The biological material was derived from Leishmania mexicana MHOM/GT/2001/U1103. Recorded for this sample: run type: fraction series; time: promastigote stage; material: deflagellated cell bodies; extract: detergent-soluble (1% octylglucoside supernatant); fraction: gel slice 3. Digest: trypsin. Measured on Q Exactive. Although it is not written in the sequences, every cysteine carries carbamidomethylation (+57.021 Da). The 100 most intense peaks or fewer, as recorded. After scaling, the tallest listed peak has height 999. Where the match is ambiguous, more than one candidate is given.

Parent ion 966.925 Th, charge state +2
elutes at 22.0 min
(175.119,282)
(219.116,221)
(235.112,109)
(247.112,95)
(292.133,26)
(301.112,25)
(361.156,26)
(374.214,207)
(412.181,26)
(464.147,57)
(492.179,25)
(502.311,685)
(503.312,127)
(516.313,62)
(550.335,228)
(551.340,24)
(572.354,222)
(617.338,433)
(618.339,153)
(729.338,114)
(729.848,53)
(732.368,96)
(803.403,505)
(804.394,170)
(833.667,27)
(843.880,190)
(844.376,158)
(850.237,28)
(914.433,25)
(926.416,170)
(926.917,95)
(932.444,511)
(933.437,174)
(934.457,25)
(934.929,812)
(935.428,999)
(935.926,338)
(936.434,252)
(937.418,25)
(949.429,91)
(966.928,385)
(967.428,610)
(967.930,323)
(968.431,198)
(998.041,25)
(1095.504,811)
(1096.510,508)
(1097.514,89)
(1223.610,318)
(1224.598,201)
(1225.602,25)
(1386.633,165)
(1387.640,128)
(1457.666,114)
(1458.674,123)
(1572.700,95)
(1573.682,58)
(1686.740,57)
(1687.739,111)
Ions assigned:
  175.119 y1
  374.214 y3
  502.311 y4
  617.338 y5
  732.368 y6
  803.403 y7
  932.444 y8
  1095.504 y9
  1223.610 y10
  1386.633 y11
  1457.666 y12
  729.338 y12++
  1572.700 y13
  1686.740 y14
  843.880 y14++
  247.112 b2
  361.156 b3
  914.433 y8-H2O
  412.181 b4-CH4SO
  219.116 a2
  934.929 precursor-CH4SO++
  966.928 precursor++
  292.133 internal-M[Dioxidation]K
  301.112 internal-NDA
  464.147 internal-NDAM[Dioxidation]
  503.312 y4 13C
  618.339 y5 13C
  844.376 y14++ 13C
  935.428 precursor-CH4SO++ 13C
  935.926 precursor-CH4SO++ 13C2
  936.434 precursor-CH4SO++ 13C3
  967.428 precursor++ 13C
  967.930 precursor++ 13C2
  968.431 precursor++ 13C3
  1096.510 y9 13C
  1097.514 y9 13C2
  1387.640 y11 13C
  1458.674 y12 13C
  1687.739 y14 13C
Plausible peptides: {"M[Oxidation]VNDAM[Dioxidation]KYEADDKAQR": 0.90}
Monoisotopic mass: 1931.8353 Da | Explained intensity: 85% | Bond coverage: 13 of 15 | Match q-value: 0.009 | Observed mass: 1931.835 Da